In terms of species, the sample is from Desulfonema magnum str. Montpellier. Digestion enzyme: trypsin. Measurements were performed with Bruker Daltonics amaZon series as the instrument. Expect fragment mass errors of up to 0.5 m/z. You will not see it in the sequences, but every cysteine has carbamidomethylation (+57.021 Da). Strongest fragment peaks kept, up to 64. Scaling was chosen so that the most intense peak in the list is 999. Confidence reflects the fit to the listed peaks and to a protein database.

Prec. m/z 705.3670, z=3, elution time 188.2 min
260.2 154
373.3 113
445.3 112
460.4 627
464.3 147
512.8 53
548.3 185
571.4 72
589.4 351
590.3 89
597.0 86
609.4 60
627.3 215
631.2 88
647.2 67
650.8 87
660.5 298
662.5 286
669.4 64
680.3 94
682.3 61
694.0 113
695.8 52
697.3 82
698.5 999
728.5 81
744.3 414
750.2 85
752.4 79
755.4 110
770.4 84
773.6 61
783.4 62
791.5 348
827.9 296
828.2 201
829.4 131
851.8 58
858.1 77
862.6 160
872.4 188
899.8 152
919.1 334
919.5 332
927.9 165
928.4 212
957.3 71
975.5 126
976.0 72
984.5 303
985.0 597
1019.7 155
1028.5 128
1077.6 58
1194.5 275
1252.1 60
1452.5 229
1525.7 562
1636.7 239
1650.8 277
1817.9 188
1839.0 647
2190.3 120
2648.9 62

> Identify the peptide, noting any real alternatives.
TGSAFYAPASAAVEMAESILK
How sure: very high
Runners-up: none

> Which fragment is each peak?
260.2 (y2 +LK); 373.3 (y3 +I); 460.4 (y4 +S); 589.4 (y5 +E); 660.5 (y6 +A); 791.5 (y7 +M); 1019.7 (y9 +VE); 744.3 (y15^2+); 1650.8 (y16 +Y); 899.8 (y17^2+ +F); 464.3 (b5); 627.3 (b6 +Y); 698.5 (b7 +A); 512.8 (b11^2+); 548.3 (b12^2+ +A); 1194.5 (b13 +V); 662.5 (b14^2+ +E); 1525.7 (b16 +MA); 827.9 (b17^2+ +E); 927.9 (b19^2+ +SI); 984.5 (b20^2+ +L); 571.4 (y5-H2O); 773.6 (y7-H2O); 609.4 (b6-H2O); 680.3 (b7-H2O); 1077.6 (b12-H2O); 1636.7 (b17-H2O); 862.6 (b18-H2O^2+); 919.1 (b19-H2O^2+); 975.5 (b20-H2O^2+); 590.3 (y5 M+1)

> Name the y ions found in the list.
y2, y3, y4, y5, y6, y7, y9, y15, y16 and y17.

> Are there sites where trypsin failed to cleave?
The peptide contains none.

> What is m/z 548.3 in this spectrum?
Ion: b12^2+. m/z: 548.3. Corresponds to the first 12 residues (TGSAFYAPASAA), charge 2+.